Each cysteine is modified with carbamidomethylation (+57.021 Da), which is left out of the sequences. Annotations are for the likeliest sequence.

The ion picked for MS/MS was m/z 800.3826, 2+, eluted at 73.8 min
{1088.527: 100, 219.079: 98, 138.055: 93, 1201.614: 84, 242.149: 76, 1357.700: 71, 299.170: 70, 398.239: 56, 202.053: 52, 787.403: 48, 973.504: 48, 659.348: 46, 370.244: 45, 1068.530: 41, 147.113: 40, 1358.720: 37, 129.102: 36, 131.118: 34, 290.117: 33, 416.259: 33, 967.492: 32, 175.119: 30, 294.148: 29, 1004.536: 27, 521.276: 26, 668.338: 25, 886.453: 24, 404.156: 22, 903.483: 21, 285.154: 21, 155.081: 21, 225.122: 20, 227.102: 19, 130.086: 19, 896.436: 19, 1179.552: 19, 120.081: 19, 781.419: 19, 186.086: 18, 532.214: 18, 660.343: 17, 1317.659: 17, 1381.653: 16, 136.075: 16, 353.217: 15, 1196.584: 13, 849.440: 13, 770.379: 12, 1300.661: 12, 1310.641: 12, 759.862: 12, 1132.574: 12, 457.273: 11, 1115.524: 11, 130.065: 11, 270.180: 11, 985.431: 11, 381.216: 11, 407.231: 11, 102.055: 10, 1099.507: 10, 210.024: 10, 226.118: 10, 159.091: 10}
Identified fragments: {"219.079": "b2", "1068.530": "y9", "147.113": "y1", "129.102": "y1-H2O", "290.117": "b3", "967.492": "y8", "294.148": "y2", "1004.536": "y9-CH4SO", "521.276": "y4", "668.338": "y5", "404.156": "b4", "155.081": "b2-CH4SO", "130.086": "y1-NH3", "1179.552": "y10-NH3", "120.081": "immonium F", "781.419": "y6", "532.214": "b5", "1381.653": "y12", "1196.584": "y10", "1310.641": "y11", "457.273": "y4-CH4SO", "407.231": "y3", "226.118": "b3-CH4SO"}
Suggested sequence: AM(+15.99)ANQTADLFNLM(+15.99)K
P(correct): 0.99
Modified residues: oxidation on M2 and oxidation on M13 | Formula: C67H110N18O23S2 | Monoisotopic mass: 1598.7433 Da | Error: +4.6 ppm | Explained intensity: 32% | Bond coverage: 11 of 13 | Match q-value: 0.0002 | Measured neutral mass: 1598.751 Da

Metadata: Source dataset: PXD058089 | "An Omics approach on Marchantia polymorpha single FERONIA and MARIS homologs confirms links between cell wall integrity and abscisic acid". Sample organism: Marchantia polymorpha. Thalli with rhizoids ground, urea/DTT extraction, chloroform-methanol precipitation, trypsin digest; pooled library SCX StageTip fractionation; EASY-nLC 1200 C18 nanoLC, Q Exactive Plus, data-dependent Top15 HCD. Sample conditions: run type: fraction series; material: thallus with rhizoids; pooled conditions: Tak-1, Tak-2, Mpfer-1, Mpmri-1; extract: strong cation exchange fractionation; fraction: SCX fraction 6. Enzymatic digestion was performed using trypsin. Fragment spectra were generated by HCD and measured on Q Exactive Plus.